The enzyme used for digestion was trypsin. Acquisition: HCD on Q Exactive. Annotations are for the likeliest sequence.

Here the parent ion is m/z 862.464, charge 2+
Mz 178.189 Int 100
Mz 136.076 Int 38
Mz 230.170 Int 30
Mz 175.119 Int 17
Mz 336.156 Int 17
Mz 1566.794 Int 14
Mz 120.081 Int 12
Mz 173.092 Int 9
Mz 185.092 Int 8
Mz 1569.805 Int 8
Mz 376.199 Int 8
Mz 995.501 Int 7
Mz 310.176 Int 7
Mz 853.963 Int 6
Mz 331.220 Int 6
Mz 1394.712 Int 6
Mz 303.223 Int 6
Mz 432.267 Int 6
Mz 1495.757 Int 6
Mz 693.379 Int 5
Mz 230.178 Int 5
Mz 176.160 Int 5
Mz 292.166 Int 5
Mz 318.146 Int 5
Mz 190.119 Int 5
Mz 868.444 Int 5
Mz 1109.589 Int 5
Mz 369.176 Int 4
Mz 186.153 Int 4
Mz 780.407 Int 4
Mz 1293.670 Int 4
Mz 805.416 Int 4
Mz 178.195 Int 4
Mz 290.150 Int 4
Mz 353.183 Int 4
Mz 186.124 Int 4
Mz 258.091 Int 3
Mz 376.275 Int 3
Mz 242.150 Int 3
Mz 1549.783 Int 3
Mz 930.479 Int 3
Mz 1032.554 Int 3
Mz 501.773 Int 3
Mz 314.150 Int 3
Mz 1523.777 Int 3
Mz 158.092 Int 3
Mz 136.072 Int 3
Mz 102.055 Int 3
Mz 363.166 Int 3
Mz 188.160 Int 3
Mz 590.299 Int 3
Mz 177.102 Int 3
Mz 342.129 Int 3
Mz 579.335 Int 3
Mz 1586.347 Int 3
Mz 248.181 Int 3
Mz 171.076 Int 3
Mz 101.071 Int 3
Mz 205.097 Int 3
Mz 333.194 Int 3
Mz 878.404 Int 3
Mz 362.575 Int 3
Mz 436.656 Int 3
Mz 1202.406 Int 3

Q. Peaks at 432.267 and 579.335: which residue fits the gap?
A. It works out to 147.068, which fits phenylalanine (F) (residue mass 147.068).

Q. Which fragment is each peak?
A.
175.119  y1 +R
331.220  b1 +(tmt)-T
432.267  b2 +T
579.335  b3 +F
693.379  b4 +N
780.407  b5 +S
995.501  b7 +SQ
158.092  y1-NH3
303.223  a1
101.071  Imm-Q
102.055  Imm-E
120.081  Imm-F
230.170  whole tag

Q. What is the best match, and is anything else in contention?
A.
1) (tmt)-TTFNSSQLQALER, probability 99%

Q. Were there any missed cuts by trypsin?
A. None present.

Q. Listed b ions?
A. b1, b2, b3, b4, b5 and b7.

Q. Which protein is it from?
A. Paired mesoderm homeobox protein 1 (PRRX1, P54821), residues 99 to 111 (other genes whose proteins hold it: 1).